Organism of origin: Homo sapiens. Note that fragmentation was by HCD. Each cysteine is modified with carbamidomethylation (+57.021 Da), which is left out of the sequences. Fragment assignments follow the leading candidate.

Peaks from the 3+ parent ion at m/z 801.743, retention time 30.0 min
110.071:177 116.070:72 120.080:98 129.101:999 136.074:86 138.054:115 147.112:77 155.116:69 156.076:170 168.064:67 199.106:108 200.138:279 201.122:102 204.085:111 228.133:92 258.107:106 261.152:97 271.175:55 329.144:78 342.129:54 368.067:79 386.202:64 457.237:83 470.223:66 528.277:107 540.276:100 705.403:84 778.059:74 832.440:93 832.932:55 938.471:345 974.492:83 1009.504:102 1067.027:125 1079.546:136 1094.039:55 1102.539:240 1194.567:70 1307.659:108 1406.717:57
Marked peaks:
mz,ion
120.08,imm. F
129.10,y1-H2O
147.11,y1
200.14,b2
258.11,internal-ADA
261.15,y2
271.18,b3
329.14,internal-ADAA
342.13,internal-PDE
386.20,b4
457.24,b5
470.22,internal-PDEK
528.28,b6
540.28,y9^2
778.06,y21^3
832.44,y14^2
938.47,y16^2
974.49,y8-H2O
1009.50,y18^2
1067.03,y19^2
1079.55,y9
1094.04,y20-NH3^2
1102.54,y20^2
1194.57,y10
1307.66,y11
1406.72,y12
Leading candidate: AKADAAPDEKVLDSGFREIENK - 99%
Modified residues: none | Explained intensity: 73% | Protein match: Polymeric immunoglobulin receptor (PIGR, P01833) | Measured neutral mass: 2402.207 Da